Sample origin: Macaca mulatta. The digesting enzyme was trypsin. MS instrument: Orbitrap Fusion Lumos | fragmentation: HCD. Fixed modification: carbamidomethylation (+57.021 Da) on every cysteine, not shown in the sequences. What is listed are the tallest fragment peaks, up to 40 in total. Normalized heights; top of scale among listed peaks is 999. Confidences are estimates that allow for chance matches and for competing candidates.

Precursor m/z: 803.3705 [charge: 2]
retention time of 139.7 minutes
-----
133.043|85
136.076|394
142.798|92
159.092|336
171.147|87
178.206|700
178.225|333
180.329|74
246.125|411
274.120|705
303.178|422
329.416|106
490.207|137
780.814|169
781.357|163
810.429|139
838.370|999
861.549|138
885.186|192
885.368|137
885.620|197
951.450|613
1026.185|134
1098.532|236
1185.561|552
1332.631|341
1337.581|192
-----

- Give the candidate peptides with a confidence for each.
  * SWFSFLGEAYDGAR, probability 99%

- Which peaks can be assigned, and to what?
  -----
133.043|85 n/a
136.076|394 imm Y
142.798|92 n/a
159.092|336 imm W
171.147|87 n/a
178.206|700 n/a
178.225|333 n/a
180.329|74 n/a
246.125|411 a2
274.120|705 b2
303.178|422 y3
329.416|106 n/a
490.207|137 b4-H2O
780.814|169 n/a
781.357|163 y7
810.429|139 n/a
838.370|999 y8
861.549|138 n/a
885.186|192 n/a
885.368|137 n/a
885.620|197 n/a
951.450|613 y9
1026.185|134 n/a
1098.532|236 y10
1185.561|552 y11
1332.631|341 y12
1337.581|192 n/a
-----

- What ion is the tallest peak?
  The ion observed at m/z 838.370 is y8. It represents the last 8 residues (GEAYDGAR), charge 1+.

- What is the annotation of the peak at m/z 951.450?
  Identity of m/z 951.450: y9 - the last 9 residues (LGEAYDGAR), charge 1+.

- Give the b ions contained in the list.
  b2.